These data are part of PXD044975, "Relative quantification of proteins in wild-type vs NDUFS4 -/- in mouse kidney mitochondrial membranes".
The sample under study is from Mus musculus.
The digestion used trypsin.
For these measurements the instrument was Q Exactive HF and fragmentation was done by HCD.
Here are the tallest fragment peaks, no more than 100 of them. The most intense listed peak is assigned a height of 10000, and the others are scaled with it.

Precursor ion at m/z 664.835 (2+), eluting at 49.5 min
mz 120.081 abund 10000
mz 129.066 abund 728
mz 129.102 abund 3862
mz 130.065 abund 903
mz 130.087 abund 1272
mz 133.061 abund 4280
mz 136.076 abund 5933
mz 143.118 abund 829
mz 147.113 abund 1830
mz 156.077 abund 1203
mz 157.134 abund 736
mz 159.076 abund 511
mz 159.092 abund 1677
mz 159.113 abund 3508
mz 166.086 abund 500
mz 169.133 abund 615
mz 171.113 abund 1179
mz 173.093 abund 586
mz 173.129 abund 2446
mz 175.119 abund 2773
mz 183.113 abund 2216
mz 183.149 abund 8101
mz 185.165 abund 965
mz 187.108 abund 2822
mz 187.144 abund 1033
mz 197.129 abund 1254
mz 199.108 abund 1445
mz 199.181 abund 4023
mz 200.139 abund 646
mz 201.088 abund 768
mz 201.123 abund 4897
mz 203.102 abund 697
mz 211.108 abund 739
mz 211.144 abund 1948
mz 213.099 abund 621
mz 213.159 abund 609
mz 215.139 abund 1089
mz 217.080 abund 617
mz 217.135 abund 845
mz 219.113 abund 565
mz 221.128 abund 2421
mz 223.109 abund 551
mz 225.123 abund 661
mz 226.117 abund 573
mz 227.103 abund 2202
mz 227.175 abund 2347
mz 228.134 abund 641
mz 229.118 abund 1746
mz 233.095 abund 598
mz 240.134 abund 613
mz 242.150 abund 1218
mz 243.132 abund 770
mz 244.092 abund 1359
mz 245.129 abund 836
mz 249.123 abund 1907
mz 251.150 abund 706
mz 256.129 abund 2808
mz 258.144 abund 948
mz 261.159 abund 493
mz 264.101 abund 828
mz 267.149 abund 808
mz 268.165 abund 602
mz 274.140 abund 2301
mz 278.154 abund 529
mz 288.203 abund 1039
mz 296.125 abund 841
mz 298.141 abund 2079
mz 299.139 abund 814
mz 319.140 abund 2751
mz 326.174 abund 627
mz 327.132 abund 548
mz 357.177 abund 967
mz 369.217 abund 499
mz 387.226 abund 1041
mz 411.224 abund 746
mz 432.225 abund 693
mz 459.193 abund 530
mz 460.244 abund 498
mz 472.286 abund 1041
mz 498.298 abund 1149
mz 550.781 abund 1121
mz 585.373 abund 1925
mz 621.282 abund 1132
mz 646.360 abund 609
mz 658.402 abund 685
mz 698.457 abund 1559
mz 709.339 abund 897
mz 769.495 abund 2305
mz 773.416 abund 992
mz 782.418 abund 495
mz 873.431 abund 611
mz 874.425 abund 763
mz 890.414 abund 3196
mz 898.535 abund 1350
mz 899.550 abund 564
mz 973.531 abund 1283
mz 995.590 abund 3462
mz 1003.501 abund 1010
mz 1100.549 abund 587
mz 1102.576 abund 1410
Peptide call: EVPIGSWQLHY 60%
Fragment annotation:
136.076: imm(Y)
159.092: imm(W)
201.123: a2
211.108: b2-H2O
229.118: b2
319.140: y2
326.174: b3
432.225: y3
550.781: y9^2
890.414: y7
1003.501: y8
1100.549: y9